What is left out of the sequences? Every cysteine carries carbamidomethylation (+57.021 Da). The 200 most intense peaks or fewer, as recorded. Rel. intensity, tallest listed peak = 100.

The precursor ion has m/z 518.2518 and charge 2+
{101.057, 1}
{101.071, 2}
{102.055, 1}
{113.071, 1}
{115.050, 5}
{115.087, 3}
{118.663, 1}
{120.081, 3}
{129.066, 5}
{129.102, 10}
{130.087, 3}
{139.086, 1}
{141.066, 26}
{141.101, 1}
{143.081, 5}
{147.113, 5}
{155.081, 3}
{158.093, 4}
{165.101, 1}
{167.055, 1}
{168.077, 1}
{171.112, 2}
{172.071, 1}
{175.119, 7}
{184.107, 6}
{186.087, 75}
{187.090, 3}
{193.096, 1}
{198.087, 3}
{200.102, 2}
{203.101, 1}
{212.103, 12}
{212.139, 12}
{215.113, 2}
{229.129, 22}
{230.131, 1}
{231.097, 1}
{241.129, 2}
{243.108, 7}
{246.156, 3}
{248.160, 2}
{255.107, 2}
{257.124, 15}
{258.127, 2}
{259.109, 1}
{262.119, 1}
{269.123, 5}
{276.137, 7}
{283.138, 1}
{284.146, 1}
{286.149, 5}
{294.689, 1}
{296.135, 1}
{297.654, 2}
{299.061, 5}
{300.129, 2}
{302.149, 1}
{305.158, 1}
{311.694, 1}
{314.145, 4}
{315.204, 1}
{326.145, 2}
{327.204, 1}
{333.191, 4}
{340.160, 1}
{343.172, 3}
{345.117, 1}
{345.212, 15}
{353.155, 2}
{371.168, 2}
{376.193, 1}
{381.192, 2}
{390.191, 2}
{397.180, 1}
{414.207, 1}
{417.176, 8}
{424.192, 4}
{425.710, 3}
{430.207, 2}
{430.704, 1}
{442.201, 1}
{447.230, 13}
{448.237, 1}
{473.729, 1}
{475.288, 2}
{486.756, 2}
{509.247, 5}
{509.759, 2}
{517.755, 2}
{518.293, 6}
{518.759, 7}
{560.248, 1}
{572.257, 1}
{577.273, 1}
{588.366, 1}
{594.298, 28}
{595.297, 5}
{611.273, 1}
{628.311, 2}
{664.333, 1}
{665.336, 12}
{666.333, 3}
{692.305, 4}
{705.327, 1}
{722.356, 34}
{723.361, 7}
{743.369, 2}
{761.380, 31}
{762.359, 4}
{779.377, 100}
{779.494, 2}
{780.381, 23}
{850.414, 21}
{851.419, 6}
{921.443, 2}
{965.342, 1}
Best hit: GGAAGGAFNSAR, probability 99%
Molecular formula: C42H66N16O15; Error: -0.3 ppm; Precursor neutral mass: 1034.489 Da; Stretches of unproven order: none
Interpreted peaks: internal GA-CO (101.071), b2+ (115.050), internal AA-CO (115.087), imm F (120.081), internal GA (129.066), internal AA (143.081), a3+ (158.093), b3-H2O+ (168.077), y1+ (175.119), b3+ (186.087), b3+ iso1 (187.090), internal GAA (200.102), y2-NH3+ (229.129), y2-NH3+ iso1 (230.131), y2+ (246.156), b4+ (257.124), b4+ iso1 (258.127), internal FN (262.119), a5+ (286.149), b5-H2O+ (296.135), b5+ (314.145), y3+ (333.191), a6+ (343.172), b6-H2O+ (353.155), b6+ (371.168), y8++ (390.191), a7+ (414.207), b7-H2O+ (424.192), y9++ (425.710), y4-NH3+ (430.207), b7+ (442.201), y4+ (447.230), y4+ iso1 (448.237), parent-H2O++ (509.247), y5-NH3+ (577.273), y5+ (594.298), y5+ iso1 (595.297), y6+ (665.336), y6+ iso1 (666.333), y7-NH3+ (705.327), y7+ (722.356), y7+ iso1 (723.361), y8+ (779.377), y8+ iso1 (780.381), y9+ (850.414), y9+ iso1 (851.419)
Probably co-isolated: M[Oxidation]KPGFDPTK, 2+, precursor 518.76. Ions: y1+ (147.113), y2+ (248.160), b2+ (276.137), y3+ (345.212), y6+ (664.333), b6+ (692.305), y7+ (761.380)

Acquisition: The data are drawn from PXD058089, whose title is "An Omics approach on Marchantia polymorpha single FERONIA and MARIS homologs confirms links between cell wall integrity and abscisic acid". Species of origin: Marchantia polymorpha. The sample: run type: fraction series; material: thallus with rhizoids; pooled conditions: Tak-1, Tak-2, Mpfer-1, Mpmri-1; extract: strong cation exchange fractionation; fraction: SCX fraction 7. Proteins were proteolysed with trypsin. Acquired on Q Exactive Plus with HCD.